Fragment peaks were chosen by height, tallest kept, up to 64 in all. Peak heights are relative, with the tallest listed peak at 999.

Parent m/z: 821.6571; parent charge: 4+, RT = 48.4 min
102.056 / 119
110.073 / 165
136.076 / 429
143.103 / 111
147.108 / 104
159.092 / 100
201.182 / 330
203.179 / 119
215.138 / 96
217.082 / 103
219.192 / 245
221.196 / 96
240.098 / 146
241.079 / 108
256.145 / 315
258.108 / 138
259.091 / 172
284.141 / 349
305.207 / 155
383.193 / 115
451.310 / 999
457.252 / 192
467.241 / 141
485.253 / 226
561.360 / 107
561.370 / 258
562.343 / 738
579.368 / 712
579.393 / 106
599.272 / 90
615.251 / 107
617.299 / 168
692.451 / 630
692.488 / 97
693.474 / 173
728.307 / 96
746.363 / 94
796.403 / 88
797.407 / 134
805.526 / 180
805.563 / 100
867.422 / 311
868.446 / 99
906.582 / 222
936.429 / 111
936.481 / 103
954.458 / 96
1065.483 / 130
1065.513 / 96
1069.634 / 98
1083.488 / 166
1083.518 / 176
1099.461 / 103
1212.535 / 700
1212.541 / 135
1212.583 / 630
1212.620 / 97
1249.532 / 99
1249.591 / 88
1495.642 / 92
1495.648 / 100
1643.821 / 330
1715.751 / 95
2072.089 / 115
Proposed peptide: IFSHPDVASEEPWYGIEQEYTLLQK[iTRAQ8plex]
Confidence in the match: fairly high, 90%
PTMs: an iTRAQ 8-plex tag on K25
Elemental formula: C145[13C]7H223N34[15N]O46
Theoretical neutral mass: 3282.6392 Da
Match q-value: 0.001
Neutral mass: 3282.599 Da
Residues whose order the peaks leave open: I1-H4, P5-V7, P12-W13, Y14-G15, I16-E19
Ions assigned:
m/z 110.073: immonium H
m/z 136.076: immonium Y
m/z 159.092: immonium W
m/z 215.138: int TL
m/z 241.079: int EE-H2O
m/z 258.108: int EQ
m/z 259.091: int EE
m/z 305.207: whole tag
m/z 451.310: y1
m/z 457.252: a4
m/z 467.241: b4-H2O
m/z 485.253: b4
m/z 561.360: y2-H2O
m/z 562.343: y2-NH3
m/z 579.368: y2
m/z 617.299: int PWYGI
m/z 692.451: y3
m/z 796.403: b7
m/z 805.526: y4
m/z 867.422: b8
m/z 906.582: y5
m/z 936.429: b9-H2O
m/z 954.458: b9
m/z 1065.513: b10-H2O
m/z 1069.634: y6
m/z 1083.518: b10
m/z 1099.461: b19-NH3++
m/z 1212.541: b11
m/z 1495.648: b13
m/z 1715.751: b15
m/z 2072.089: y14

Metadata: Sampled organism(s): Arachis hypogaea. Sample conditions: run type: fraction series; material: shell; extract: high-pH reversed-phase peptide fraction; itraq channels: mixed treatment conditions. The digesting enzyme was trypsin. Acquired on TripleTOF 5600.